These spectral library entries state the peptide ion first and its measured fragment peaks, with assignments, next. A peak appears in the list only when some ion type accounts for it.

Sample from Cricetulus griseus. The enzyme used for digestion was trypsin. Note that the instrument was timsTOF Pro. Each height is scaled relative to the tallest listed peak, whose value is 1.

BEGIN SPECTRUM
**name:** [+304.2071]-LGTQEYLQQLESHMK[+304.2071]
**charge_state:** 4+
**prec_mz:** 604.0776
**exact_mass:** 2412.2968
peak_mz	rel. int.	ion
110.072	0.559	imm(H)
136.077	1.000	imm(Y)
390.303	0.081	a1
418.297	0.328	b1
451.323	0.087	y1
468.256	0.060	y5++
475.318	0.200	b2
558.351	0.092	b3-H2O
576.360	0.176	b3
582.362	0.140	y2
806.447	0.074	y4
833.467	0.118	b5
935.497	0.066	y5
END SPECTRUM
Assignment confidence: 99%

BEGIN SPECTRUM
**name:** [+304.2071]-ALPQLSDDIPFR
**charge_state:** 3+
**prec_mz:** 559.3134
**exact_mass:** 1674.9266
peak_mz	rel. int.	ion
120.081	0.448	imm(F)
318.091	0.062	int(SDD)
376.250	0.609	b1
402.214	0.157	y3-NH3
419.239	0.355	y3
461.337	0.144	a2
489.334	1.000	b2
532.324	0.485	y4
647.349	0.143	y5
686.448	0.081	a4
714.449	0.158	b4
849.408	0.391	y7
962.489	0.100	y8
END SPECTRUM
Assignment confidence: 99%